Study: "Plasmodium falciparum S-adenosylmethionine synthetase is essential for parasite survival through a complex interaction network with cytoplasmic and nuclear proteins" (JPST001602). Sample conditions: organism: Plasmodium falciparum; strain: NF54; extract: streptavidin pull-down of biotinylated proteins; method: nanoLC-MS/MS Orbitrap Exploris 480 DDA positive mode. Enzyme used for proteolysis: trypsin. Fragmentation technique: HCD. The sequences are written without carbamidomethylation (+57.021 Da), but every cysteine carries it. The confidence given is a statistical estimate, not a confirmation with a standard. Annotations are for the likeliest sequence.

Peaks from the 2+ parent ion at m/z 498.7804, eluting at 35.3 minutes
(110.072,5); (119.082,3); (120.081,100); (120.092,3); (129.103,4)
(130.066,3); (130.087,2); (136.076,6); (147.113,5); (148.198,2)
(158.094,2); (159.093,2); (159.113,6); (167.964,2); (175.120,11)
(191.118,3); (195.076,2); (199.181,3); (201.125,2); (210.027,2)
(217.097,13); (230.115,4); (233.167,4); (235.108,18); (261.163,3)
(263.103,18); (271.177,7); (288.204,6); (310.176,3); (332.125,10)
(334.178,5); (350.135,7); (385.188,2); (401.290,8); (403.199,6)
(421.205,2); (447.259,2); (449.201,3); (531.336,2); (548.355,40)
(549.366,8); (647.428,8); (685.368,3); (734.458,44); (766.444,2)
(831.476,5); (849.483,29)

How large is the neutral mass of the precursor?
It is 995.546 Da, since (m/z − 1.00728) × 2 gives that value.

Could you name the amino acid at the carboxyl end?
That is arginine (R).

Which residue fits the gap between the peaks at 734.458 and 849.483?
Peak-to-peak difference 115.025; matches aspartate (D), residue mass 115.027.

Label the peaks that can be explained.
175.120: y1 +R
288.204: y2 +L
401.290: y3 +I
548.355: y4 +F
647.428: y5 +V
734.458: y6 +S
849.483: y7 +D
263.103: b2 +FD
350.135: b3 +S
449.201: b4 +V
158.094: y1-NH3
271.177: y2-NH3
531.336: y4-NH3
831.476: y7-H2O
332.125: b3-H2O
235.108: a2
334.178: internal-SVF
447.259: internal-SVFI
120.081: immonium F

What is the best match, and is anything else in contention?
FDSVFILR (confidence 0.99)

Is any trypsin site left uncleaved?
There are none.

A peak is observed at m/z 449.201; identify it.
The ion b4 gives the peak at m/z 449.201; it corresponds to the first 4 residues (FDSV), charge 1+.

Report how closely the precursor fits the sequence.
Theoretical m/z = 498.7793, thus error = +2.2 ppm.

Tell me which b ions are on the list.
b2, b3 and b4.